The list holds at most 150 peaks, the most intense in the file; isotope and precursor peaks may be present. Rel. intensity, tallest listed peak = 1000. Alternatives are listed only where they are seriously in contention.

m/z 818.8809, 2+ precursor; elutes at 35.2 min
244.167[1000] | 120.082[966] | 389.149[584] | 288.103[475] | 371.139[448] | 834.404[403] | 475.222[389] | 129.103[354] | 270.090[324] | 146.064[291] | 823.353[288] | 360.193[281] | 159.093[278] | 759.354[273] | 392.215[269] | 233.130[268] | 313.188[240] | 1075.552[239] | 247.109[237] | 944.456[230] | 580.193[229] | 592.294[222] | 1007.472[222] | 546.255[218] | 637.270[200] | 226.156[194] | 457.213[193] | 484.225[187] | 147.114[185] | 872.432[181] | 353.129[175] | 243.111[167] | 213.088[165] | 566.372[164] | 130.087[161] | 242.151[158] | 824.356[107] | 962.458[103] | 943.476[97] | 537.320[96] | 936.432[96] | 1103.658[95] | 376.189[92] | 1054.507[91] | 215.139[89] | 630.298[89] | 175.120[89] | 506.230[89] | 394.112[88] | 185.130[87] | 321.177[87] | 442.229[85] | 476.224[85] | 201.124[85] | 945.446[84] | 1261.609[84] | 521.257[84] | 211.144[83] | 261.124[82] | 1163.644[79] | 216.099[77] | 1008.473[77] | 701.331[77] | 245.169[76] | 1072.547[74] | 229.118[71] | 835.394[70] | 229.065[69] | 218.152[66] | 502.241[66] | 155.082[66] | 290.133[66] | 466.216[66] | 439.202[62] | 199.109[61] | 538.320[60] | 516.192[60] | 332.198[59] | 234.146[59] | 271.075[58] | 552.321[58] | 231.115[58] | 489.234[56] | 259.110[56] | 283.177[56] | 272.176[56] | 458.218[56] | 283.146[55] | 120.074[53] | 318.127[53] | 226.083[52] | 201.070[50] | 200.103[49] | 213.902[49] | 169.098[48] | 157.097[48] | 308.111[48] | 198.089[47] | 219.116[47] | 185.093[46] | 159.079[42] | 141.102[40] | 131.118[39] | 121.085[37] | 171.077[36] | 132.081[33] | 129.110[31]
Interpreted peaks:
y1-H2O: 129.103
y1-NH3: 130.087
a1: 146.064
y1: 147.114
imm(W): 159.093
y2-H2O: 226.156
y2: 244.167
y2 iso1: 245.169
b2-H2O: 270.090
b2-NH3: 271.075
b2: 288.103
int(LQA): 313.188
b3-H2O: 371.139
b3: 389.149
int(MM[Oxidation]D): 394.112
y4-CH4SO: 442.229
b4-H2O: 484.225
b4: 502.241
y4: 506.230
int(WMM[Oxidation]D): 580.193
b5: 630.298
y5: 637.270
b6: 701.331
y6-CH4SO: 759.354
y6: 823.353
y6 iso1: 824.356
y7-CH4SO: 872.432
y7: 936.432
y8-CH4SO: 943.476
y8: 1007.472
y8 iso1: 1008.473
Proposed peptides:
1) [Acetyl]-MNTLQAIWMM[Oxidation]DPK, probability 85%
Explained intensity: 46%; Precursor neutral mass: 1635.747 Da; Residues the ladder does not order: M1-N2, M10-D11

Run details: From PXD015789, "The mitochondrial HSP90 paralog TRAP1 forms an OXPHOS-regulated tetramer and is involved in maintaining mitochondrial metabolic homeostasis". Sample species: Homo sapiens. Experimental condition: strain: HEK293T; material: mitochondrial lysate pull-down; treatment: bait: TRAP1 wild type. Protease for the digest: trypsin. Measured on Q Exactive (HCD).